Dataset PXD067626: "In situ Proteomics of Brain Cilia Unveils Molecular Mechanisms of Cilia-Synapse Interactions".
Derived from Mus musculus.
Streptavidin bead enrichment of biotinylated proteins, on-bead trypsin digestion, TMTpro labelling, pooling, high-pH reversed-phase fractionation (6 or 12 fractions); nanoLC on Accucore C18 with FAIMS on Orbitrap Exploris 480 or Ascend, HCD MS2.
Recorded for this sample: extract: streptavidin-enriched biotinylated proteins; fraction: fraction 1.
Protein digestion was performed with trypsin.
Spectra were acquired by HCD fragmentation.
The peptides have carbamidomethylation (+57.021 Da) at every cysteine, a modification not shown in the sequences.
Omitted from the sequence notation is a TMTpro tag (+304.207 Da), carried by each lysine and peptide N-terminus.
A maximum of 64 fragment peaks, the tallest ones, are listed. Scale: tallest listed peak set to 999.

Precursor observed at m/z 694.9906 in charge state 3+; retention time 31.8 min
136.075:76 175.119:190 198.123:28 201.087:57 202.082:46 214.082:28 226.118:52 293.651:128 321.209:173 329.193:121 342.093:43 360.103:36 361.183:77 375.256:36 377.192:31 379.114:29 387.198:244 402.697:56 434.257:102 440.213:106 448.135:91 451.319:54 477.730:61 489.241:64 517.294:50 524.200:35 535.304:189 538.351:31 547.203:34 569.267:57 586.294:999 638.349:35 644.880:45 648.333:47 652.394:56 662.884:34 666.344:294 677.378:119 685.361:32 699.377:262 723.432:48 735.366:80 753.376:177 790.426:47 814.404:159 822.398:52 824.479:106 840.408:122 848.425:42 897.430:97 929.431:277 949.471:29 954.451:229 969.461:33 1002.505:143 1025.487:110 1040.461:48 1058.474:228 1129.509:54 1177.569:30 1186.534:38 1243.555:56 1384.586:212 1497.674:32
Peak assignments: 175.12 y1+; 361.18 y3+; 489.24 y4+; 586.29 y5+; 293.65 y5++; 699.38 y6+; 814.40 y7+; 929.43 y8+; 1058.47 y9+; 1129.51 y10+; 1186.53 y11+; 1243.56 y12+; 434.26 b1+; 535.30 b2+; 666.34 b3+; 753.38 b4+; 840.41 b5+; 897.43 b6+; 954.45 b7+; 1025.49 b8+; 1384.59 b11+; 1497.67 b12+; 569.27 y5-NH3+; 1040.46 y9-H2O+; 517.29 b2-H2O+; 648.33 b3-H2O+; 735.37 b4-H2O+; 822.40 b5-H2O+; 638.35 a3+; 198.12 int. PQ-CO; 201.09 int. AE; 202.08 int. SGG; 226.12 int. PQ; 342.09 int. EDD-H2O; 360.10 int. EDD
Candidates, best first:
1. ETMSSGGAEDDIPQGER	almost certain
Modifications: only the fixed ones; Intensity explained: 71%; Observed mass: 2081.950 Da
Apparently also in the isolation window: DGAELPDPDR [z=2] - 387.20 y3+; 790.43 b5+; 969.46 y9+; 1002.51 b7+